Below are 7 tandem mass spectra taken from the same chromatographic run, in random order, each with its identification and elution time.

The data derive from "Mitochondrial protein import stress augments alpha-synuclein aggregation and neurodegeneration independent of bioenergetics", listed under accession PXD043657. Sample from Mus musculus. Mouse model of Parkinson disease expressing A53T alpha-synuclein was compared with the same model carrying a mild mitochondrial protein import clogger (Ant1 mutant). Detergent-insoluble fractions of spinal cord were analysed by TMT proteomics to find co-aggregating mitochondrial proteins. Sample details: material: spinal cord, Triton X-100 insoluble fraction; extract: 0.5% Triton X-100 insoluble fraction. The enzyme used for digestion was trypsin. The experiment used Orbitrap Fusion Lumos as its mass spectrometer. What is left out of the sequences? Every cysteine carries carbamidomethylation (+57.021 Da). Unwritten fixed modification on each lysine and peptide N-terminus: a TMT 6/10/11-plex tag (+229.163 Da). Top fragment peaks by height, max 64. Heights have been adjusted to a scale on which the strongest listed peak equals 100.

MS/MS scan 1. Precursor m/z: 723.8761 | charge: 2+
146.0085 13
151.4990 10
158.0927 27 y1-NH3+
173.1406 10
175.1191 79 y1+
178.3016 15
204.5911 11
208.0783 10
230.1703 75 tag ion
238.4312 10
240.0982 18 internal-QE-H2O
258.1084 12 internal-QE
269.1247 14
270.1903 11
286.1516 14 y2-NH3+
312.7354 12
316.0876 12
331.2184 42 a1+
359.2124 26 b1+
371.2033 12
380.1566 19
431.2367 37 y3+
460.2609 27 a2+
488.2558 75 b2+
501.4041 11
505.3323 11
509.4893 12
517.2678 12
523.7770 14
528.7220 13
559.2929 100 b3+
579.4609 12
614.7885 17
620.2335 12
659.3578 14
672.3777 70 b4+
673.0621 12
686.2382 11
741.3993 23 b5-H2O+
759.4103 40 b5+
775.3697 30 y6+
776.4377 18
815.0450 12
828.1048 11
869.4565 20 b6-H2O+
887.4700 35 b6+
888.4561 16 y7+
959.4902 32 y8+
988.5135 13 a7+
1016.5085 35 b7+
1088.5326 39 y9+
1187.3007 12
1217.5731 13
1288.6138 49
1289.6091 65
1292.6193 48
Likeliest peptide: EEALSQEQQR
Match confidence: near certain
Elution time: 29.3 minutes

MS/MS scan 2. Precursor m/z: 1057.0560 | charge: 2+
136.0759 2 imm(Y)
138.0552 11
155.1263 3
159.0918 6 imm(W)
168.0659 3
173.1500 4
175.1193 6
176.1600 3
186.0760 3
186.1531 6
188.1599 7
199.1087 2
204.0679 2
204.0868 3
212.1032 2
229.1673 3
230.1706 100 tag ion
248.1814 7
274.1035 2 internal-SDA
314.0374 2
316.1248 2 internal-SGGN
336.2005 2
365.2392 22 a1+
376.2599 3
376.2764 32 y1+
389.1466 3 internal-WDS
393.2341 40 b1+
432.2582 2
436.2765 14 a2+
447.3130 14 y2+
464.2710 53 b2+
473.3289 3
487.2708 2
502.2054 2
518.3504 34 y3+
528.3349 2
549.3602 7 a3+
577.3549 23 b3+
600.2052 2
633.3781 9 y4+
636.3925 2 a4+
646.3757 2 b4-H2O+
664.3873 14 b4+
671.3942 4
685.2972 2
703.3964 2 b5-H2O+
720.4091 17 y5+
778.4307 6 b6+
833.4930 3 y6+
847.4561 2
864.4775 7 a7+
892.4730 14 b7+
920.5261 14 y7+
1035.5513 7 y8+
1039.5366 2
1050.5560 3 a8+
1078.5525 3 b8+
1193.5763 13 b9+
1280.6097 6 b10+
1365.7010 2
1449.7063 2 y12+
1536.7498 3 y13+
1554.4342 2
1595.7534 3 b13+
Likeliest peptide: YALSGGNWDSISDAAK
Match confidence: near certain
Elution time: 98.1 minutes

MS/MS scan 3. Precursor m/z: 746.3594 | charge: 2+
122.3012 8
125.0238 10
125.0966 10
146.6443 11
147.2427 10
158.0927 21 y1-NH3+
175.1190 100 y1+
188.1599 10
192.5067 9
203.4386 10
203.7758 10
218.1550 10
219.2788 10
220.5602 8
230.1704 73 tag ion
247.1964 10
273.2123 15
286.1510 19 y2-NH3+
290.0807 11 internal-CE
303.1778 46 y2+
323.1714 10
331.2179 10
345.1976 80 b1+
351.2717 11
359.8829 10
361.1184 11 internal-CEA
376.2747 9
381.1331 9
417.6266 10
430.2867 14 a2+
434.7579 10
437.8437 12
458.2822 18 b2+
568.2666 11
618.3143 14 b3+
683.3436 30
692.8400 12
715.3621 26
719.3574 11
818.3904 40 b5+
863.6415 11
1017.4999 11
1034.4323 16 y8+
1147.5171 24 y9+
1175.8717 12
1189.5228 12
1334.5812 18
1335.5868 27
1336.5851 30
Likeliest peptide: DICEAQNEQR
Match confidence: near certain
Elution time: 28.3 minutes

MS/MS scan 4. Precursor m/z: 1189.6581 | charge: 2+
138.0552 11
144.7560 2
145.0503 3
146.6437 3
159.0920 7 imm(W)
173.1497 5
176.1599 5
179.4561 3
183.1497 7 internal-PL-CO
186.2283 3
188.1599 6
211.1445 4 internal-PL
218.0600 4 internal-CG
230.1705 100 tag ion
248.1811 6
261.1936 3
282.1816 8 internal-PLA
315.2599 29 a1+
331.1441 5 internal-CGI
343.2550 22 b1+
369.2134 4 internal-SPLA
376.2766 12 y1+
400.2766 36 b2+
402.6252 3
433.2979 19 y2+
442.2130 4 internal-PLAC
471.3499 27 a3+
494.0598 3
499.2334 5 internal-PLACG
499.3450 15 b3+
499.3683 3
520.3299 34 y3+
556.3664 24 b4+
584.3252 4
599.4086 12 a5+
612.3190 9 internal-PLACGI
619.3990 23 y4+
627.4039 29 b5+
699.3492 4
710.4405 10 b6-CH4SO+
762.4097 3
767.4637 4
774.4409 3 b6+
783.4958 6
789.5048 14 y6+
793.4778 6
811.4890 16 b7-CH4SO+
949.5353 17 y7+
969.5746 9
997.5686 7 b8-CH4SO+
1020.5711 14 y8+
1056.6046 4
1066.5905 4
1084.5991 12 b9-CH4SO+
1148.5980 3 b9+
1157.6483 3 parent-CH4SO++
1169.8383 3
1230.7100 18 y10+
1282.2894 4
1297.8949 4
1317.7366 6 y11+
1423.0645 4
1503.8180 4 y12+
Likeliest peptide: IGVGAM(+15.99)TWSPLACGIVSGK
Match confidence: near certain
Elution time: 110.2 minutes

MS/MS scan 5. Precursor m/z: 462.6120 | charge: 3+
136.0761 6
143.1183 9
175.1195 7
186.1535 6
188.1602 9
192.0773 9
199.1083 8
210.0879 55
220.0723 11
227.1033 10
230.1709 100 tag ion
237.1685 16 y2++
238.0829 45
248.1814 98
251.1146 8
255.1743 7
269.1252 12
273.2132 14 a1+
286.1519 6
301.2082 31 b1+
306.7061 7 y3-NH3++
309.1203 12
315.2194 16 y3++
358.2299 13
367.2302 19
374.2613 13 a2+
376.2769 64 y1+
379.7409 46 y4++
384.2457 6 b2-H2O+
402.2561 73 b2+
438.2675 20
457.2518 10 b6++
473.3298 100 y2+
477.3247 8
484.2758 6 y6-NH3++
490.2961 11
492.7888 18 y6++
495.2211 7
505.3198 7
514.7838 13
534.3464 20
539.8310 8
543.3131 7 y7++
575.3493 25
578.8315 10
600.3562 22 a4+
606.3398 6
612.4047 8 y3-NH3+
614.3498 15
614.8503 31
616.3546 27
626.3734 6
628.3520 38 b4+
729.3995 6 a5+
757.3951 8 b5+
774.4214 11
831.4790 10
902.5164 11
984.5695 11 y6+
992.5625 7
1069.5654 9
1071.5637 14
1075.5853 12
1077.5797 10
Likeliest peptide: ATPEERPK
Match confidence: near certain
Elution time: 26.0 minutes

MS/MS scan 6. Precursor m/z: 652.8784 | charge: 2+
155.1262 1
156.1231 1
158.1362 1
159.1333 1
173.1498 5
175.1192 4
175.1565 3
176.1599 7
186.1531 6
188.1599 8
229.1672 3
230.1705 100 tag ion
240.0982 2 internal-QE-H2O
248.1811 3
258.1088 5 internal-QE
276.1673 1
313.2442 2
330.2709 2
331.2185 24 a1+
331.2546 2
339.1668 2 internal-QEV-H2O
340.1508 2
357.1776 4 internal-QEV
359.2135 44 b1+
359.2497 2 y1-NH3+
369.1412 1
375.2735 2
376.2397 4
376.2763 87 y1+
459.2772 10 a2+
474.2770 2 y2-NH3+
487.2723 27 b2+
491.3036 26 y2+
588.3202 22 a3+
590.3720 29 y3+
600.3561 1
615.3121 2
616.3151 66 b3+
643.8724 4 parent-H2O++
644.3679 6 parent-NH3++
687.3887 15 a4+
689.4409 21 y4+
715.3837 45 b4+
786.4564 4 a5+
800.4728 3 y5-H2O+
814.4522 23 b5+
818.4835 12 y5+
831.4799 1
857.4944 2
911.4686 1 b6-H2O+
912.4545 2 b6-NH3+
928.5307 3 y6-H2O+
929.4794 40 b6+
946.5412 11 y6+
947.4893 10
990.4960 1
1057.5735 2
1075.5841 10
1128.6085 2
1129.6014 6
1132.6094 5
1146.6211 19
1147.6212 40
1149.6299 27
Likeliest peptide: EQEVVDK
Match confidence: near certain
Elution time: 50.2 minutes

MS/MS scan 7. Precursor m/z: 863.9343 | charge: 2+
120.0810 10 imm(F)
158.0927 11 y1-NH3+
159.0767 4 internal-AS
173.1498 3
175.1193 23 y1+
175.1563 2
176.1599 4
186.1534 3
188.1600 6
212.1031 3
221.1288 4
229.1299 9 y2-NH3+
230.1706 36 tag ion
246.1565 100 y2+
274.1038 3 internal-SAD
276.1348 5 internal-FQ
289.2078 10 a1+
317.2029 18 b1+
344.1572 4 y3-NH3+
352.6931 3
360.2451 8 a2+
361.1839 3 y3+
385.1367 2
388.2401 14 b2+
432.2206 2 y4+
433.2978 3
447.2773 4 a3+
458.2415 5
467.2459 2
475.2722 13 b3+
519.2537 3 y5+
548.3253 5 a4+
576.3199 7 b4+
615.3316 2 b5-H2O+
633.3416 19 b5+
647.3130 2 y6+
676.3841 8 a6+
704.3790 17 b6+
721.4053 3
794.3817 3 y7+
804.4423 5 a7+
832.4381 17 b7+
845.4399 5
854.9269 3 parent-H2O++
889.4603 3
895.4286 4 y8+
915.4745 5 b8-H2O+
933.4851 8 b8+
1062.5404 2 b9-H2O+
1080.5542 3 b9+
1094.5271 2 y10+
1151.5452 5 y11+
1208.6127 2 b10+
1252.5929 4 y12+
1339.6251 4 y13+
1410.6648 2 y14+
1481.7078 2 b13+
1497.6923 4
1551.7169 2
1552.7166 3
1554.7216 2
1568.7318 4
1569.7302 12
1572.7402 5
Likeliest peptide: SASTGAQTFQSADAR
Match confidence: near certain
Elution time: 38.4 minutes